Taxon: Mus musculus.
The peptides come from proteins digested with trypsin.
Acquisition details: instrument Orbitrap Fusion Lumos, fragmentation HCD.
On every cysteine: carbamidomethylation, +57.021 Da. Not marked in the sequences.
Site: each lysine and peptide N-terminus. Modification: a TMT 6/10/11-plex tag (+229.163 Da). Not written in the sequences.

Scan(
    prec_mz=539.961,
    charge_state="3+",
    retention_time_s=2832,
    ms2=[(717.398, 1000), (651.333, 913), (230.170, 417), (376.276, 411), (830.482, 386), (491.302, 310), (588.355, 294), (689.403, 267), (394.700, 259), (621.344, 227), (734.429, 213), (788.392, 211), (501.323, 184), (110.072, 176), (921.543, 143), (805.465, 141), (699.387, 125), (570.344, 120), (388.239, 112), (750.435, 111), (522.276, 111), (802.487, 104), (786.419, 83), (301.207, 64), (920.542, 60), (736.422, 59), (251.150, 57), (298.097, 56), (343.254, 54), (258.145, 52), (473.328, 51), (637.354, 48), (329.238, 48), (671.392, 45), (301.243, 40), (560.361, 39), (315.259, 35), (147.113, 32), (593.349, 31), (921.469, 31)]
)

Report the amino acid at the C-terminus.
K, that is, lysine.

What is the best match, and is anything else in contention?
ASLSELHCDK 0.99

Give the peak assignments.
  110.07 H immonium
  230.17 intact tag
  251.15 internal-LH
  298.10 internal-HC
  301.21 b1
  376.28 y1
  388.24 b2
  394.70 y4++
  473.33 a3
  491.30 y2
  501.32 b3
  560.36 a4
  570.34 b4-H2O
  588.36 b4
  651.33 y3
  689.40 a5
  699.39 b5-H2O
  717.40 b5
  788.39 y4
  802.49 a6
  830.48 b6